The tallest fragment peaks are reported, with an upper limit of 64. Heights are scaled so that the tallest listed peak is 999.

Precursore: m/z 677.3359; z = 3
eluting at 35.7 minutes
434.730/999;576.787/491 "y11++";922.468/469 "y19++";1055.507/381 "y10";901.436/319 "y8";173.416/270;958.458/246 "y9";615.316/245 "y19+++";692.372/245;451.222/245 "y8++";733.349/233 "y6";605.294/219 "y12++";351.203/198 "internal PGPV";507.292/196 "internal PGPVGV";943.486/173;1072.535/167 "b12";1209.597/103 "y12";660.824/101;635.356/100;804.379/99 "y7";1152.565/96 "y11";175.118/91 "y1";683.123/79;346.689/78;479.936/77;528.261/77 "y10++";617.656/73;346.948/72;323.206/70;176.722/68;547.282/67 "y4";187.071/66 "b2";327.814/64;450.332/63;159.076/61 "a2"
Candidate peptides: {"GEPGPVGVQGPPGPAGEEGK[Carboxymethyl]R": "more likely than not"}

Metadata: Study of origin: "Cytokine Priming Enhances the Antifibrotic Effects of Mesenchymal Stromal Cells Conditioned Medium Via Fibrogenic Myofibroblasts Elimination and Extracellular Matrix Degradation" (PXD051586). Material from Homo sapiens was analysed. Recorded for this sample: strain: adipose-derived mesenchymal stromal cells; material: conditioned medium; treatment: none (resting); extract: proteins retained on 3 kDa filter. Proteins were proteolysed with trypsin. Spectrometer: Orbitrap Fusion.